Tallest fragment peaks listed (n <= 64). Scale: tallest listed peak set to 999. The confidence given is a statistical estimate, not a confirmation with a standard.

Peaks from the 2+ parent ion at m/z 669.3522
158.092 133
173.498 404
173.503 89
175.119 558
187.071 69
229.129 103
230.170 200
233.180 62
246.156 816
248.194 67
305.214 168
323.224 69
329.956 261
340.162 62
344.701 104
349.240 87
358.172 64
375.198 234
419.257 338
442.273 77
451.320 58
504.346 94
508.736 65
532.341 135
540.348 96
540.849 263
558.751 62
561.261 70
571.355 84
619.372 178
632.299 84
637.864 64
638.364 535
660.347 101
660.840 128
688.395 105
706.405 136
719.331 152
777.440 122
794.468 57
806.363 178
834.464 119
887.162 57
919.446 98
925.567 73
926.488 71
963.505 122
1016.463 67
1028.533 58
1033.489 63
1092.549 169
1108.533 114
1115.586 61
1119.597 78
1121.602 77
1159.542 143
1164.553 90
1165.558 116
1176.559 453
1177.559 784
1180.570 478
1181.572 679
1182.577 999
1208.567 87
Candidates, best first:
1. [TMTpro]-NLSSAGEEAR: near certain
Mods: a TMTpro tag on the N-terminus; Calculated monoisotopic mass: 1336.6907 Da; Error: -0.7 ppm; Bonds covered: 9 of 9; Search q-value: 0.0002; Measured neutral mass: 1336.690 Da; Residues the ladder does not order: none
Peaks accounted for: y1 (175.119), y2 (246.156), y3 (375.198), y5 (561.261), y6 (632.299), y7 (719.331), y8 (806.363), y9 (919.446), b1 (419.257), b2 (532.341), b3 (619.372), b4 (706.405), b5 (777.440), b6 (834.464), b7 (963.505), b8 (1092.549), y1-NH3 (158.092), y2-NH3 (229.129), y3-NH3 (358.172), b4-H2O (688.395), a2 (504.346), p-H2O(2+) (660.347), p-NH3(2+) (660.840), cleaved tag (305.214)

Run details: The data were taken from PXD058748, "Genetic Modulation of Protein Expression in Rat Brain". The sample analysed here came from Rattus norvegicus. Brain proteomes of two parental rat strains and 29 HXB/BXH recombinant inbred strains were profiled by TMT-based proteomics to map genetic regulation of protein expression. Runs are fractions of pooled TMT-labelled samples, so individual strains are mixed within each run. Experimental condition: material: whole brain. Digested with trypsin. The spectra come from Orbitrap Fusion, and fragmentation was by HCD.